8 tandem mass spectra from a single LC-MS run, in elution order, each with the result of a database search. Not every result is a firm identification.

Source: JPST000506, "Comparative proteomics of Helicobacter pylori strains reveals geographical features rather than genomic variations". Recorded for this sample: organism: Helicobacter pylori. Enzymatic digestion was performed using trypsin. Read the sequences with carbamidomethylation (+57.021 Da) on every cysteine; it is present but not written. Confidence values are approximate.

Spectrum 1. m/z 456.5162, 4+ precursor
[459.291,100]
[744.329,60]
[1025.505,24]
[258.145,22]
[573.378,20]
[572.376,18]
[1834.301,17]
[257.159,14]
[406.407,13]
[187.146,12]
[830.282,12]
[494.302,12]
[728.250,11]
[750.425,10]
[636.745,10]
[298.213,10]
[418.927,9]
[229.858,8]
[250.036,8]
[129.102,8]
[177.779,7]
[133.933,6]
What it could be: {"SGSHFDLPIALLIALQK": "90%"}
Modified residues: none
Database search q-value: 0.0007
Precursor neutral mass: 1822.036 Da
Fragment matches: y4 459.291; b7 744.329; b10 1025.505; y2-NH3 258.145; y5 572.376; y2-H2O 257.159; internal IAL 298.213; y1-H2O 129.102

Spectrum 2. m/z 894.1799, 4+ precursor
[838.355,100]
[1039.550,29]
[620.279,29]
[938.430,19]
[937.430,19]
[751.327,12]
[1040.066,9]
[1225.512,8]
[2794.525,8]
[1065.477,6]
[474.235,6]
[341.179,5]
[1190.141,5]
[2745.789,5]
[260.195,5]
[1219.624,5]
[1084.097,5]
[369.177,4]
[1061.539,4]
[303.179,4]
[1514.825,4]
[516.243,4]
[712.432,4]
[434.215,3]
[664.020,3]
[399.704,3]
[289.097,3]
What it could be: {"QSGLFIQSEVDEHPALAWLLNCQVSMGEMQR": "75%", "QSGLFIQSEVNEHPALAWLLDCQVSMGEMQR": "15%"}
Precursor neutral mass: 3572.690 Da
Fragment matches (first sequence): y7 838.355; y5 620.279; y8 isotope 938.430; y8 937.430; y6 751.327; y10 1225.512; y9 1065.477; b4-NH3 369.177; b19 2+ 1061.539; y2 303.179; b5-NH3 516.243; y3 434.215; internal CQ 289.097

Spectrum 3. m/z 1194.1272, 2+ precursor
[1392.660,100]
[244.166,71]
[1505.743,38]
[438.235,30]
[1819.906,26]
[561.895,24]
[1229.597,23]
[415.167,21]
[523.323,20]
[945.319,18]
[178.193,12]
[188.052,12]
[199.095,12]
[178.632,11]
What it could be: {"GLGNILSNIIYEESLNDNAIPK": "60%"}
Precursor neutral mass: 2386.240 Da
Fragment matches: y12 1392.660; y2 244.166; y13 1505.743; b5-NH3 438.235; y16 1819.906; y11 1229.597

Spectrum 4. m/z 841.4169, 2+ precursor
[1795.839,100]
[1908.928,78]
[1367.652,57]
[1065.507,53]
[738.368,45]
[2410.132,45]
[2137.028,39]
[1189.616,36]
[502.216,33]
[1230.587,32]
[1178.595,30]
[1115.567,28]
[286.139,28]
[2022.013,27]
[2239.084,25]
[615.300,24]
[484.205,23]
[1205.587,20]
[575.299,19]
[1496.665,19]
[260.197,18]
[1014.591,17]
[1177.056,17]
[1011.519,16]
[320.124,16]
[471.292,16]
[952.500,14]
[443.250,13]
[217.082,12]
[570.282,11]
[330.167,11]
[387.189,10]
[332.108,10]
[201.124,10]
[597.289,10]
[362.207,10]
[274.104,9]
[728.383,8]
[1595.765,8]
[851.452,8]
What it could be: {"GFDALLGYQFFFEK": "90%"}
Modified residues: none
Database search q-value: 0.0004
Precursor neutral mass: 1680.819 Da
Fragment matches: y8 1065.507; y9 1178.595; b3 320.124; y4 570.282
Probably co-isolated: LGDTDLIAEVEHDYTIYGEELK, 3+, precursor 841.74. Ions: y2 260.197; b3 286.139; b4 387.189; b5 502.216; b6 615.300; b7 728.383; y6 738.368; y7 851.452; y8 952.500; y9 1115.567; y10 1230.587; y11 1367.652; y13 1595.765; y15 1795.839; y16 1908.928; y17 2022.013; y18 2137.028; y21 2410.132

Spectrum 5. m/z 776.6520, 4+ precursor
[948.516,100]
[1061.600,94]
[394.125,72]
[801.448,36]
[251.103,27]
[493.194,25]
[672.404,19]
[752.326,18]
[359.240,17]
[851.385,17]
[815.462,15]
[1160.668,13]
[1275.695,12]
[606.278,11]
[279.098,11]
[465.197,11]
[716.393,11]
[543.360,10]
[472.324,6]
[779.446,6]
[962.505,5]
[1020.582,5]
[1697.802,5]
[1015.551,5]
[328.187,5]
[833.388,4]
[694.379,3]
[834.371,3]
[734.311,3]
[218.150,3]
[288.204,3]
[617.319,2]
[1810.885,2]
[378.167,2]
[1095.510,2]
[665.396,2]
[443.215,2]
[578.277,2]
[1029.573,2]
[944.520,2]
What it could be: {"EHNELEVIDTPLEVDLEIAHLAYIEAK": "60%"}
Precursor neutral mass: 3102.579 Da
Fragment matches: b6 752.326; b7 851.385; y9 1015.551; b7-H2O 833.388; y6 694.379; b7-NH3 834.371; b6-H2O 734.311; y2 218.150; y8 944.520
Probably co-isolated: DYDVLFEEAIALR, 2+, precursor 777.40. Ions: b2 279.098; y2 288.204; y3 359.240; b3 394.125; y4 472.324; b4 493.194; y5 543.360; b5 606.278; y6 672.404; y7 801.448; y8 948.516; y9 1061.600; y10 1160.668; y11 1275.695

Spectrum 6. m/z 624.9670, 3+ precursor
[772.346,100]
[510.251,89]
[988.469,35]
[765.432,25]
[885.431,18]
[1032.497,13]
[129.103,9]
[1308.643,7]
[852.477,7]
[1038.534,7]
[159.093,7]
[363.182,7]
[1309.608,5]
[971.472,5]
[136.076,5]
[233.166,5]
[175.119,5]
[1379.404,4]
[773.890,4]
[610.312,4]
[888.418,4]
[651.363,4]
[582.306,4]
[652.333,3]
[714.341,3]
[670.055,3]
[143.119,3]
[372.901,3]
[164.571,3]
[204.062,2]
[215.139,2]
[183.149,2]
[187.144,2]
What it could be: {"VNNTHFQFLFDFGMR": "90%"}
Modified residues: none
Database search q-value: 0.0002
Precursor neutral mass: 1871.879 Da
Fragment matches: y6 772.346; y4 510.251; b8 988.469; y7 885.431; y8 1032.497; y3 363.182; y1 175.119

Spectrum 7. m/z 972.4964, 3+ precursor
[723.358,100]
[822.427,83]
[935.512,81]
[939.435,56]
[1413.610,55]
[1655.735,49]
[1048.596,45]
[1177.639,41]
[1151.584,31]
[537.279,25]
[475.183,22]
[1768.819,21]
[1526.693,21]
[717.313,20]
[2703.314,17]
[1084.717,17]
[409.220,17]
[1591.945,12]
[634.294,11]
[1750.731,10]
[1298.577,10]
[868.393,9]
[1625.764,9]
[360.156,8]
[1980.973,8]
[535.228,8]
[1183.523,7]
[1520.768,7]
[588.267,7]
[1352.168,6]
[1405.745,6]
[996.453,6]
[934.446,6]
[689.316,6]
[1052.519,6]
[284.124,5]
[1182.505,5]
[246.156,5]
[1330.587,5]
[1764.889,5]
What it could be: {"VLPGEGGHVSFAPFDDLEILVWQYAR": "99%"}
Modified residues: none
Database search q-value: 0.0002
Protein match: Glucokinase (glk, O25731)
Organism: Helicobacter pylori
Precursor neutral mass: 2914.467 Da
Fragment matches: y5 723.358; y6 822.427; y7 935.512; y8 1048.596; y9 1177.639; b12 1151.584; y4 537.279; internal PFDD 475.183; internal PFDDLE 717.313; y24 2703.314; y3 409.220; b16 1625.764; internal PFD 360.156; b19 1980.973; internal PGEGGH 535.228; y12 1520.768; internal PFDDL 588.267; y24 2+ 1352.168; y11 1405.745; b18 2+ 934.446; internal PGE 284.124; y2 246.156; y14 1764.889

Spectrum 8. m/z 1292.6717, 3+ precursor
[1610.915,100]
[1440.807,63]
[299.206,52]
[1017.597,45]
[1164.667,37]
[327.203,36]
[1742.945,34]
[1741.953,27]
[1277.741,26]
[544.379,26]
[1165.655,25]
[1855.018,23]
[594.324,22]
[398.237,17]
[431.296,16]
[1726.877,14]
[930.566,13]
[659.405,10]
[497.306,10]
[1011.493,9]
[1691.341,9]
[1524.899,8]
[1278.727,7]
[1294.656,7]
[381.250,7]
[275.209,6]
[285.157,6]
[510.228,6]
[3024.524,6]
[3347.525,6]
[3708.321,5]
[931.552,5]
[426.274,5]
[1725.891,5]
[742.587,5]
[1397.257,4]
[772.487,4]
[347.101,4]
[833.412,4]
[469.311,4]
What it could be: {"VGGIVANMNDLSTYMVENLLMGLYLFSSALDLGVKK": "90%"}
Modified residues: none
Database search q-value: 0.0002
Precursor neutral mass: 3874.993 Da
Fragment matches: y15 1610.915; y13 1440.807; a4 299.206; y10 1017.597; y11 1164.667; b4 327.203; y16 isotope 1742.945; y16 1741.953; y12 1277.741; y5 544.379; y17 1855.018; b7-NH3 594.324; internal IVAN 398.237; y4 431.296; y9 930.566; y6 659.405; b6 497.306; y2 275.209; internal VAN 285.157; b5 426.274; y31 2+ 1725.891; y7 772.487; a6 469.311